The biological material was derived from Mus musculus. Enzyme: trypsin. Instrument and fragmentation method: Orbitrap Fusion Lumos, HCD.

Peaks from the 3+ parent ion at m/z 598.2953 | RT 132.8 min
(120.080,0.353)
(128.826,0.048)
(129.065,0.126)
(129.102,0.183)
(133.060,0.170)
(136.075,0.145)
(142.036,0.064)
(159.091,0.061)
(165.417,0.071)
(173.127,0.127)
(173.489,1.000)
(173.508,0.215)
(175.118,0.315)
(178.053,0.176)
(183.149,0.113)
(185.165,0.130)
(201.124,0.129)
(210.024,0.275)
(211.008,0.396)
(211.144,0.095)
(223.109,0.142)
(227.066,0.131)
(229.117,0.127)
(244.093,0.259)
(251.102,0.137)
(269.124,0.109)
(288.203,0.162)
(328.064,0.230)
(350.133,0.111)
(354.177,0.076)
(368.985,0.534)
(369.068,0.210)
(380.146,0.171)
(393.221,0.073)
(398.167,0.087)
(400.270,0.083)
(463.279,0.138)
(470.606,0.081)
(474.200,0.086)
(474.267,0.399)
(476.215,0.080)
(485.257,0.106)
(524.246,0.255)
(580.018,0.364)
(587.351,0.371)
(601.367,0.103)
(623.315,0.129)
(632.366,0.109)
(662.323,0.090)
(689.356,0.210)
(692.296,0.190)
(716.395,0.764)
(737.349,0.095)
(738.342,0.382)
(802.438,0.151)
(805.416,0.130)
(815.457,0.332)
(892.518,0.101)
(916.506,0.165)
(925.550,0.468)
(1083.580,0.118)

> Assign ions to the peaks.
m/z 120.080: imm(F)
m/z 175.118: y1
m/z 227.066: b2-NH3
m/z 244.093: b2
m/z 288.203: y2
m/z 350.133: internal SDF
m/z 474.267: y4
m/z 587.351: y5
m/z 716.395: y6
m/z 815.457: y7
m/z 916.506: y8
m/z 1083.580: y10-H2O

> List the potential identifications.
{"DQSDFVGQTVELGELR": "high"}

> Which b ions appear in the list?
b2.

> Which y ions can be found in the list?
y1, y2, y4, y5, y6, y7 and y8.